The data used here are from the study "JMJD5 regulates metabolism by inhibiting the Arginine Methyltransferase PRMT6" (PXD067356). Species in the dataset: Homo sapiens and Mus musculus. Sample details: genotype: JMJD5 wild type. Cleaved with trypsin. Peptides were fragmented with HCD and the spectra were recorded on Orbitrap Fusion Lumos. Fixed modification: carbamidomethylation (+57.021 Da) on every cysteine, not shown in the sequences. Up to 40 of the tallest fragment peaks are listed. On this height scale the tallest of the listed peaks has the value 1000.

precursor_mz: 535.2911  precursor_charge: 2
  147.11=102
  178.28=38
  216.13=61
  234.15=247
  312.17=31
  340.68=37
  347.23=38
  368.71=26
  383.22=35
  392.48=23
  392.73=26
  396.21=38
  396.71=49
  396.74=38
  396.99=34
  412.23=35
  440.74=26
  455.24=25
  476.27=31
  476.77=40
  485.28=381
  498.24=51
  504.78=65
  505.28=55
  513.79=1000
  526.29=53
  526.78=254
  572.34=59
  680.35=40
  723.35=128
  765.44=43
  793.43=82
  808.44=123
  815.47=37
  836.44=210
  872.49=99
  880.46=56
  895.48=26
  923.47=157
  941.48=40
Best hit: [Carbamyl]-GPGSRPQISK
Estimated confidence: highly likely
Competing matches: none found
Modified residues: carbamylation on the N-terminus
Elemental formula: C44H76N16O15
Calculated monoisotopic mass: 1068.5676 Da
Matched intensity: 53%
Precursor neutral mass: 1068.568 Da
Marked peaks:
- y1+ +K, 147.11
- y2+ +S, 234.15
- y3+ +I, 347.23
- y5+ +PQ, 572.34
- y7+ +SR, 815.47
- y8+ +G, 872.49
- y9++ +P, 485.28
- b5+, 498.24
- b7+ +PQ, 723.35
- b8+ +I, 836.44
- b9+ +S, 923.47
- y2-H2O+, 216.13
- y9-H2O++, 476.27
- y9-NH3++, 476.77
- a8+, 808.44
- a9+, 895.48
- prec-H2O++, 526.29
- prec-NH3++, 526.78